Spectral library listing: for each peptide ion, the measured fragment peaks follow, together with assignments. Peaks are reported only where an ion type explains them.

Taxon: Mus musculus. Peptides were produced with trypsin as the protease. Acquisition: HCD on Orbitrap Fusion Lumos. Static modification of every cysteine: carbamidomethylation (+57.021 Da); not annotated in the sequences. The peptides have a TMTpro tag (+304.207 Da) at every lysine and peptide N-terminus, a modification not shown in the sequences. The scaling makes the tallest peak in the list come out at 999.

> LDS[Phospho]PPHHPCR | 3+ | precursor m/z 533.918
110.0713,331 immonium H
175.1187,374 y1
235.1188,265 PH internal
258.0900,96 PC internal
285.1336,117 y4++
305.2143,599 cleaved tag
353.6639,104 y5++
402.1906,204 y6++
415.1752,87 y3-NH3
418.2986,139 b1
432.2023,999 y3
450.7162,347 y7++
467.2596,206 b6-H3PO4++
485.2275,158 y8-H3PO4++
501.2600,665 parent-H3PO4+++
505.3310,165 a2
535.7866,98 b7-H3PO4++
542.7434,92 y9-H3PO4++
569.2612,719 y4
602.3470,405 b3-H3PO4
706.3201,319 y5
803.3719,429 y6
900.4236,88 y7
1084.4694,130 y9-H3PO4
Confidence: very strong, 99%

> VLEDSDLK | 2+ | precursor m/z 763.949
305.2144,823 cleaved tag
376.2879,444 a1
404.2829,999 b1
451.3199,840 y1
517.3669,293 b2
564.4039,692 y2
646.4088,229 b3
679.4309,158 y3
761.4357,526 b4
766.4621,412 y4
848.4678,107 b5
881.4872,151 y5
945.4808,66 b6-H2O
963.4935,746 b6
992.5184,70 y6-H2O
1010.5309,182 y6
1076.5776,196 b7
1123.6138,277 y7
Confidence: very strong, 99%